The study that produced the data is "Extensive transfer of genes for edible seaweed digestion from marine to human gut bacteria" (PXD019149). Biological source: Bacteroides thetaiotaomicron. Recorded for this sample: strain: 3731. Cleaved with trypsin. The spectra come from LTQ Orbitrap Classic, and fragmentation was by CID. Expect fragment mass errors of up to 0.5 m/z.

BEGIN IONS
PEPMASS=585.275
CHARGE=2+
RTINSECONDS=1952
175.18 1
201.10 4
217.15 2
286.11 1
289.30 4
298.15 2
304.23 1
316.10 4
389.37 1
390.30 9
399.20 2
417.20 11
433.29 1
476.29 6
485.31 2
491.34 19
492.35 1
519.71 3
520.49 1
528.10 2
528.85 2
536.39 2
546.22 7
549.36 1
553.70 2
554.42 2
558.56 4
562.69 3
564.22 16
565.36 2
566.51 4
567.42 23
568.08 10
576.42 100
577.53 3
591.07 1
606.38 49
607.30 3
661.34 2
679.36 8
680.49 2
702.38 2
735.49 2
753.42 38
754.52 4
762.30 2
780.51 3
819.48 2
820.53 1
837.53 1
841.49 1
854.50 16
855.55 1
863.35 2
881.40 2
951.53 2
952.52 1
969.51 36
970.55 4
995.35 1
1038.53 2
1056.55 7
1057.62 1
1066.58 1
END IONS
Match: LSDTFDTTNR (99%)
Mods: none | Calculated mass: 1168.5360 Da | Share of listed intensity explained: 80% | Bond coverage: 9 of 9 | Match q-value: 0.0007 | Precursor neutral mass: 1168.535 Da
Peak labels: 175.18 y1, 201.10 b2, 289.30 y2, 316.10 b3, 390.30 y3, 399.20 b4-H2O, 417.20 b4, 476.29 y8-H2O(2+), 485.31 y8(2+), 491.34 y4, 492.35 y4+i, 528.85 y9(2+), 564.22 b5, 565.36 b5+i, 576.42 precursor-H2O(2+), 606.38 y5, 607.30 y5+i, 679.36 b6, 680.49 b6+i, 735.49 y6-H2O, 753.42 y6, 754.52 y6+i, 780.51 b7, 854.50 y7, 855.55 y7+i, 881.40 b8, 951.53 y8-H2O, 969.51 y8, 970.55 y8+i, 1038.53 y9-H2O, 1056.55 y9, 1057.62 y9+i